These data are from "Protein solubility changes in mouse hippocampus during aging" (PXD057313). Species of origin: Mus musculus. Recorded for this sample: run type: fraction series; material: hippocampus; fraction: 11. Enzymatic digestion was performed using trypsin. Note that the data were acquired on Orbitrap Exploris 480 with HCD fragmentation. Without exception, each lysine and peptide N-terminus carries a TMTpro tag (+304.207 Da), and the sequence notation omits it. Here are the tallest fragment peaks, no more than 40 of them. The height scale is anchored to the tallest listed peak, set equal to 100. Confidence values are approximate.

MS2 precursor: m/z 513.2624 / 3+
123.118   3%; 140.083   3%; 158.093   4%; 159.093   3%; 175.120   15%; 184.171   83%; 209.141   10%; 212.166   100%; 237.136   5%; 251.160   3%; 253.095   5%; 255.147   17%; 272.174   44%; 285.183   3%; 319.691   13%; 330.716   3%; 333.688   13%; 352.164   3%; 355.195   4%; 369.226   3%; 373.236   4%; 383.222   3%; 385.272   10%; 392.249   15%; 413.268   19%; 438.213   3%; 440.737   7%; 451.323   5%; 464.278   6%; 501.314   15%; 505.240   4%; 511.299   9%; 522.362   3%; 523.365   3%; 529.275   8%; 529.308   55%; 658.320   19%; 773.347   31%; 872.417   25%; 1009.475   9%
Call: SHHVDEQEPR
Probability correct: 0.99
Formula: C58[13C]7H101N19[15N]2O22
Calculated monoisotopic mass: 1536.7606 Da
Error: +3.1 ppm
Intensity explained: 53%
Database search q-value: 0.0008
Precursor neutral mass: 1536.765 Da
Stretches of unproven order: Q7-E8
What each peak is:
- 529.308: b2
- 272.174: y2
- 773.347: y6
- 872.417: y7
- 658.320: y5
- 255.147: y2-NH3
- 501.314: a2
- 392.249: b1
- 175.120: y1
- 333.688: b3++
- 209.141: int HV-CO
- 1009.475: y8
- 511.299: b2-H2O
- 529.275: y4
- 440.737: b5++
- 237.136: int HV
- 505.240: y8++
- 158.093: y1-NH3
- 383.222: b4++
- 352.164: int HVD